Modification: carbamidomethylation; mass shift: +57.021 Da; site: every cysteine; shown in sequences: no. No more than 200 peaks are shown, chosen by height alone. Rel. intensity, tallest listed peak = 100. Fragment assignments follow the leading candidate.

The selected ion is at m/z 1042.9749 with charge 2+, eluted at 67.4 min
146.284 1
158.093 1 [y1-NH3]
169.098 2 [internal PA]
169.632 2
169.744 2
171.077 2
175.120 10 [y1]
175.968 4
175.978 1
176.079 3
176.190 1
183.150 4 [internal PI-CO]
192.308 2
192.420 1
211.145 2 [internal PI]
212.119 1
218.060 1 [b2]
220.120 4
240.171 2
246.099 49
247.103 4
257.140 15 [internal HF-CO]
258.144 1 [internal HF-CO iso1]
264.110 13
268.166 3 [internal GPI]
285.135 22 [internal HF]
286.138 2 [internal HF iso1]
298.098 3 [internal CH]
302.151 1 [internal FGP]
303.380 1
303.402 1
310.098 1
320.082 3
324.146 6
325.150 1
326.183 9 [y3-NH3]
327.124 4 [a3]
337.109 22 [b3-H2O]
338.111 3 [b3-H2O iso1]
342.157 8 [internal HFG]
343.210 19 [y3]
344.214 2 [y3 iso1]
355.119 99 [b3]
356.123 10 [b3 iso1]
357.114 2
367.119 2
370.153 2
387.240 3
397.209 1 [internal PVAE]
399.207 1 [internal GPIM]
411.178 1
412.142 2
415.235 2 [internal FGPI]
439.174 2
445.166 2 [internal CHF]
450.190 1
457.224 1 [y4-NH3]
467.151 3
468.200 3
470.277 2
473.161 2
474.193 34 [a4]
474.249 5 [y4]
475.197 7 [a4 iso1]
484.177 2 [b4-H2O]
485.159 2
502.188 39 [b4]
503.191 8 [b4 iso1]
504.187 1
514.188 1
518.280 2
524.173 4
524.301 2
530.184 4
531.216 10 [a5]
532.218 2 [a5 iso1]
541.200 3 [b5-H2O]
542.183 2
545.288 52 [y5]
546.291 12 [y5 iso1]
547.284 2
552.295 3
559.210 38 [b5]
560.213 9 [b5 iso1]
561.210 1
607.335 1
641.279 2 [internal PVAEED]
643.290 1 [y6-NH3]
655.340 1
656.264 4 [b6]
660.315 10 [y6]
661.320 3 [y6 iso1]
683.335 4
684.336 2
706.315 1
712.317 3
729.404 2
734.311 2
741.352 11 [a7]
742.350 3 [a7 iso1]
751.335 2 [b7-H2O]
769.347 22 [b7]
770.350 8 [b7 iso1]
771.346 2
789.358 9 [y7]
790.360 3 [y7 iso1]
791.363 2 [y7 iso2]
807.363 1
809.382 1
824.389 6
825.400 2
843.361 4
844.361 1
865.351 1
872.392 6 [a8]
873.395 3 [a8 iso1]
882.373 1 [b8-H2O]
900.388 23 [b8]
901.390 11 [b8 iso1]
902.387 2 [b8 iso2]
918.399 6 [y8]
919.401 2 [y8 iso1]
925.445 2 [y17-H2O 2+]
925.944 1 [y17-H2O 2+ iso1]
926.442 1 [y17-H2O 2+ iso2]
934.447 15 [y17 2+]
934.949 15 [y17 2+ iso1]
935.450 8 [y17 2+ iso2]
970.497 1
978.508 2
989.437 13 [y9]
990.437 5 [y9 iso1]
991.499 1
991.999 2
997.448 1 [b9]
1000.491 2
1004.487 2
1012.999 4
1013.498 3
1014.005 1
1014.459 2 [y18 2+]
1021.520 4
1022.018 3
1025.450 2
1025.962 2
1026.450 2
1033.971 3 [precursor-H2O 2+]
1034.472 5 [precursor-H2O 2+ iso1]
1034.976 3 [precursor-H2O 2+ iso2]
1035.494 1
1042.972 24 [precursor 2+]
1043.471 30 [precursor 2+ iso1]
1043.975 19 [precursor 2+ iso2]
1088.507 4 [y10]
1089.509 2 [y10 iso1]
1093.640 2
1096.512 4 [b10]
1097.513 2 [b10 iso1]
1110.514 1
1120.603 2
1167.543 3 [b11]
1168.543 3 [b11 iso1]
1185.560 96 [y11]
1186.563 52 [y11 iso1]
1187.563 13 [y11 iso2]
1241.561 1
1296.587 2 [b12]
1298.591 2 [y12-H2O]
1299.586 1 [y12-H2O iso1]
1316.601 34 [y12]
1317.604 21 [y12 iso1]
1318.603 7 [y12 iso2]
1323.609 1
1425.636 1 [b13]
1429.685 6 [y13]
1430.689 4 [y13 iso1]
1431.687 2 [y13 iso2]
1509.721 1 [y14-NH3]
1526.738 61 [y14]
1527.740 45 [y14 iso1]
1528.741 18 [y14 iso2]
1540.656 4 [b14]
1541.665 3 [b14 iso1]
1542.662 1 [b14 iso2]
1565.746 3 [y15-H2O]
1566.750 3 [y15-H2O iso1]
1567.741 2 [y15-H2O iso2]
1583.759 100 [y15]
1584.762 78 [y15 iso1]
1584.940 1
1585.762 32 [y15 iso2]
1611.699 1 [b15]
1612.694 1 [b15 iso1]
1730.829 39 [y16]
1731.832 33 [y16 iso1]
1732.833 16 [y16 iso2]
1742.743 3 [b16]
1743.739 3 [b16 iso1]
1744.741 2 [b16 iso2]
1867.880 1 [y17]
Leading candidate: GCHFGPIMPVAEEDAMPAR [99%]
Formula: C89H137N25O27S3; Precursor mass error: +3.6 ppm; Share of listed intensity explained: 86%; Backbone bonds with an ion: 17 of 18; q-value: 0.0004; Organism: Methanococcus maripaludis; Order taken from the database: P17-A18

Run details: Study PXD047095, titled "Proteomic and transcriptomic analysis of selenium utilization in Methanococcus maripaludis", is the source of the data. Organism: Methanococcus maripaludis. Sample details: strain: JJ (DSM 2067); genome: CP026606; material: cells; medium: McSe medium. The digesting enzyme was trypsin. Instrument: Q Exactive; fragmentation: HCD.